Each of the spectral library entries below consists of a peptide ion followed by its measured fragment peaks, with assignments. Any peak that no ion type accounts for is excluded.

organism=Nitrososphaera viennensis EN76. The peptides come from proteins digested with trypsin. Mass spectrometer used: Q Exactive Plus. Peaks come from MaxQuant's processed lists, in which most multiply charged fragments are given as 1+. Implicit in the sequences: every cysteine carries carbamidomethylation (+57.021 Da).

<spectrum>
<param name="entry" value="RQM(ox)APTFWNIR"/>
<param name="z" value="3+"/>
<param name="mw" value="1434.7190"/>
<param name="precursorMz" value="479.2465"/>
<mz>120.081 158.094 159.092 175.118 216.606 402.246 432.201 475.244 503.239 588.322 631.317 701.339 735.389 836.438</mz>
<intensity>1000 122 452 183 547 428 203 231 569 846 146 92 274 120</intensity>
<assignment>"immonium F" "y1-17" "immonium W" "y1" "b3^2" "y3" "b3" "a4" "b4" "y4" "b10^2" "b6" "y5" "y6"</assignment>
</spectrum>
Confidence: high, 99%